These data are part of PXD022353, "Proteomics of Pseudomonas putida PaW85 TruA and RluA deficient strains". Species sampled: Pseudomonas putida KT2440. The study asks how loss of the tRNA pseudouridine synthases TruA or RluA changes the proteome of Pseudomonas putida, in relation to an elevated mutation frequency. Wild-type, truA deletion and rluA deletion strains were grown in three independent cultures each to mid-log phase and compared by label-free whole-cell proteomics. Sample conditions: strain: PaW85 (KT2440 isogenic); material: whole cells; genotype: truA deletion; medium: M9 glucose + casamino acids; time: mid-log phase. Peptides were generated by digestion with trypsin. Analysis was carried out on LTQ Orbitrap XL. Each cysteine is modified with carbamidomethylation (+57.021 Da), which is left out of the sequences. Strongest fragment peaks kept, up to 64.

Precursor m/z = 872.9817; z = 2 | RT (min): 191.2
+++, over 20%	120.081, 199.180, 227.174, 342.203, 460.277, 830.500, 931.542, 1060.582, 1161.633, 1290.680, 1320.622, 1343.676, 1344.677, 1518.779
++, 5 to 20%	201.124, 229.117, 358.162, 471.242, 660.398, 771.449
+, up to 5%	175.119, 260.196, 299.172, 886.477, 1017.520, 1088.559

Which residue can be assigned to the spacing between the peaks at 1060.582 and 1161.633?
Measured gap 101.051 versus residue mass 101.048: a match to threonine (T).

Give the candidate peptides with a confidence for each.
LIDLETETGLTVAEIK
How sure: very high, 99%
Other candidates: none

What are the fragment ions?
b3	342.203
a2	199.180
y11	1161.633
y9	931.542
y12	1290.680
y14	1518.779
b2	227.174
y8	830.500
y10	1060.582
y4	460.277
int ID	229.117
int IDLE	471.242
int DLE	358.162
y6	660.398
int TV	201.124
y2	260.196

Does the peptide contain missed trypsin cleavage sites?
No, none.